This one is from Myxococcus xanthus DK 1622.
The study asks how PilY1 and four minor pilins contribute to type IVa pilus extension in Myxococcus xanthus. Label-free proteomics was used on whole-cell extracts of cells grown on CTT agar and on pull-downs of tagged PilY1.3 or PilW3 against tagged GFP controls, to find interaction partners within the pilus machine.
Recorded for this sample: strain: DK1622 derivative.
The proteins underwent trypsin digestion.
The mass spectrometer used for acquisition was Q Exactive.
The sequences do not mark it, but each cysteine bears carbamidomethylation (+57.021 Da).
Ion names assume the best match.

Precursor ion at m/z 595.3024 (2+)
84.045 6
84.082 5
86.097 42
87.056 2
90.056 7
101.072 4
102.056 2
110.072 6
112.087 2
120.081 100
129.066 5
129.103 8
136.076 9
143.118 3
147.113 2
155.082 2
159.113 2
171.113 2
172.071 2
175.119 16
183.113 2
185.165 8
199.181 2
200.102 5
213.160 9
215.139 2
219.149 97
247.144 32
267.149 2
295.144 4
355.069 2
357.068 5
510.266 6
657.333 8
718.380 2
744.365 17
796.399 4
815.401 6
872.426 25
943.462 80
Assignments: 175.12 is y1 +R; 510.27 is y4 +STF; 657.33 is y5 +F; 744.37 is y6 +S; 815.40 is y7 +A; 872.43 is y8 +G; 943.46 is y9 +A; 247.14 is b2 +FV; 219.15 is a2; 101.07 is internal-AG-CO; 129.07 is internal-AG; 143.12 is internal-VA-CO; 171.11 is internal-VA; 200.10 is internal-AGA; 112.09 is Imm-R-NH3; 120.08 is Imm-F
Top candidate: FVAGASFSTFR (99%)
Chemical formula: C56H80N14O15
From protein: Uncharacterized protein (MXAN_2406, Q1D9P7)
Organism: Myxococcus xanthus
Observed mass: 1188.590 Da